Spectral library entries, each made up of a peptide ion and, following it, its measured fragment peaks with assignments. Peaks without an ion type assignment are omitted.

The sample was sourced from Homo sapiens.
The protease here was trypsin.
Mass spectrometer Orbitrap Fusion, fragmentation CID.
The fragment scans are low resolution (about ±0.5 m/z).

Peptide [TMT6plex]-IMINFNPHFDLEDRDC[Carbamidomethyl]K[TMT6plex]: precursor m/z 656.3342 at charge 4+
376.27/8% (y(1))
404.30/14% (y(4) 2+)
461.89/55% (y(5) 2+)
474.39/8% (b(2))
536.36/6% (y(2))
554.43/77% (y(11) 3+)
582.95/35% (y(7) 2+)
587.40/15% (b(3))
598.91/13% (b(8) 2+)
640.53/24% (y(8) 2+)
701.45/24% (b(4))
702.50/11% (b(4) isotope)
714.07/100% (y(9) 2+)
730.05/20% (b(10) 2+)
782.47/32% (y(10) 2+)
831.11/91% (y(11) 2+)
848.55/17% (b(5))
849.64/8% (b(5) isotope)
850.86/22% (b(12) 2+)
888.01/12% (y(12) 2+)
908.58/9% (b(13) 2+)
945.53/6% (b(6)-NH3)
962.56/46% (b(6))
963.58/20% (b(6) isotope)
Certainty: 99%

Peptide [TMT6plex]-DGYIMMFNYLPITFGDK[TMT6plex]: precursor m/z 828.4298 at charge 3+
376.31/25% (y(1))
504.11/35% (y(7) 2+)
548.32/32% (y(3))
560.49/17% (y(8) 2+)
683.12/100% (b(9) 2+)
739.51/50% (b(10) 2+)
788.04/23% (b(11) 2+)
796.42/26% (y(5))
797.52/16% (y(5) isotope)
903.79/17% (y(13) 2+)
959.80/59% (y(14) 2+ or b(14)-H2O 2+)
1006.57/69% (y(7))
1007.66/38% (y(7) isotope)
1477.80/17% (b(10))
1478.80/16% (b(10) isotope)
Certainty: 99%

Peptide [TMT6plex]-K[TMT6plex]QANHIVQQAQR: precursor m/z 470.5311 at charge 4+
303.19/4% (y(2))
374.21/8% (y(3))
502.37/19% (y(4))
519.28/100% (b(5) 2+)
576.08/20% (b(6) 2+)
625.65/14% (b(7) 2+)
630.38/32% (y(5))
631.35/10% (y(5) isotope)
729.40/36% (y(6))
730.49/10% (y(6) isotope)
Certainty: 99%